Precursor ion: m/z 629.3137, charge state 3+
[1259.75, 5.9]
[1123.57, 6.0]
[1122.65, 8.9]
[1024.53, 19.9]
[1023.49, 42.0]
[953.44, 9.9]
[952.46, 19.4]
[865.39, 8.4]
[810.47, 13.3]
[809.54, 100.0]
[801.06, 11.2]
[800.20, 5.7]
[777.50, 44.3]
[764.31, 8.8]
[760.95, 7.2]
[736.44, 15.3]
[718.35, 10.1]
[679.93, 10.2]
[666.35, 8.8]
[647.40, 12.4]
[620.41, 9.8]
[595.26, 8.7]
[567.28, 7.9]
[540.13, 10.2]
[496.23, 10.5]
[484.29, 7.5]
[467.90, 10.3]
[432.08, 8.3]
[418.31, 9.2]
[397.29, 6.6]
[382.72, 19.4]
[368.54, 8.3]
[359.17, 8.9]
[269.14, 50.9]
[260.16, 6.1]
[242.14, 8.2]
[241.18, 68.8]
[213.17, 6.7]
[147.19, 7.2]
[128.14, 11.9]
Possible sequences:
- [Delta:H(2)C(2)]-IEPNM[Oxidation]HVASFAYSHIK, fair, 75%
- [Delta:H(2)C(2)]-IEP[Oxidation]NMHVASFAYSHIK, speculative, 10%
The site of the modification is ambiguous.
Measured neutral mass: 1884.919 Da
Explained peaks, taking the likeliest candidate:
[1259.75, 5.9] [y11]
[1123.57, 6.0] [y10 13C]
[1122.65, 8.9] [y10]
[1024.53, 19.9] [y9 13C]
[1023.49, 42.0] [y9]
[953.44, 9.9] [y8 13C]
[952.46, 19.4] [y8]
[865.39, 8.4] [y7]
[810.47, 13.3] [unknown]
[809.54, 100.0] [y14^2]
[801.06, 11.2] [unknown]
[800.20, 5.7] [unknown]
[777.50, 44.3] [unknown]
[764.31, 8.8] [b6]
[760.95, 7.2] [y13^2]
[736.44, 15.3] [b13-18^2]
[718.35, 10.1] [y6]
[679.93, 10.2] [unknown]
[666.35, 8.8] [unknown]
[647.40, 12.4] [y5]
[620.41, 9.8] [b11^2]
[595.26, 8.7] [unknown]
[567.28, 7.9] [unknown]
[540.13, 10.2] [y14^3]
[496.23, 10.5] [unknown]
[484.29, 7.5] [y4]
[467.90, 10.3] [b8^2 or y8-18^2]
[432.08, 8.3] [b7^2]
[418.31, 9.2] [unknown]
[397.29, 6.6] [y3]
[382.72, 19.4] [b6^2]
[368.54, 8.3] [unknown]
[359.17, 8.9] [unknown]
[269.14, 50.9] [b2]
[260.16, 6.1] [y2]
[242.14, 8.2] [unknown]
[241.18, 68.8] [a2]
[213.17, 6.7] [unknown]
[147.19, 7.2] [y1]
[128.14, 11.9] [unknown]

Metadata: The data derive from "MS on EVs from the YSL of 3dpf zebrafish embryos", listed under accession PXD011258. The sample is from Danio rerio. Embryos dissociated with collagenase I; exosomes isolated from supernatant by ultracentrifugation; GFP-trap enrichment; nanoLC C18 100 min gradient on Orbitrap Fusion, HCD with ion trap MS2. Recorded for this sample: material: extracellular vesicles. Protein digestion was performed with trypsin. Precursors were fragmented using HCD; instrument: LTQ Orbitrap. The fragment scans are low resolution (about ±0.5 m/z).